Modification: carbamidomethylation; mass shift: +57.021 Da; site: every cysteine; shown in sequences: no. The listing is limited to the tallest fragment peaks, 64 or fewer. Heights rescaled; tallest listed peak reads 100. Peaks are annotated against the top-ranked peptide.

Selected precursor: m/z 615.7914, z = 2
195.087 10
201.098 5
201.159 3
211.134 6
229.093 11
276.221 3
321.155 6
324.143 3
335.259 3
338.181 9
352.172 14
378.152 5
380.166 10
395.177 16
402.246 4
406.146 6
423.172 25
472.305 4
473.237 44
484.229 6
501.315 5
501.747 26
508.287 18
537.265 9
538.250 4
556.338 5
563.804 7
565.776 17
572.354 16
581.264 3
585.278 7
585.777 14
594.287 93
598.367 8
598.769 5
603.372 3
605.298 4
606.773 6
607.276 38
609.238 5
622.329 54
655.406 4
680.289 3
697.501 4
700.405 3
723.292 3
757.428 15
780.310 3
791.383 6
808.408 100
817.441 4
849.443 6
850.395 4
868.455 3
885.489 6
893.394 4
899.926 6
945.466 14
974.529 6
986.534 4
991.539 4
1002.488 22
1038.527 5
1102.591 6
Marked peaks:
ion	m/z
y2	338.181
y4	508.287
y5	622.329
y6	808.408
y7	945.466
y7++	473.237
y8	1002.488
y8++	501.747
y9++	537.265
y10++	565.776
b3	229.093
b5	423.172
b7	723.292
b8	780.310
b9	893.394
y2-NH3	321.155
y5-NH3	605.298
y6-NH3	791.383
a3	201.098
a5	395.177
precursor-NH3++	607.276
int(GH)	195.087
int(HW)	324.143
Candidate: [+43.0058]-GGAGHWNGLYR (confidence 99%)
Mods: carbamylation on the N-terminus
Chemical formula: C54H75N19O15
Calculated mass: 1229.5690 Da
Precursor error: -0.6 ppm
Matched intensity: 58%
Bonds covered: 9 of 10
Protein match: Inositol 1,4,5-trisphosphate-gated calcium channel ITPR3 (ITPR3, Q14573)
Residues: 295-305
Taxon: Homo sapiens
Neutral mass: 1229.568 Da
Residues whose order the peaks leave open: Y10-R11

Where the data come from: The sample was prepared from Homo sapiens. Sample details: strain: BT-474; material: cultured breast cancer cells; extract: full proteome, hydrophilic strong anion exchange fractionation; fraction: 3. Proteolytic enzyme: trypsin. Which fragmentation method? HCD.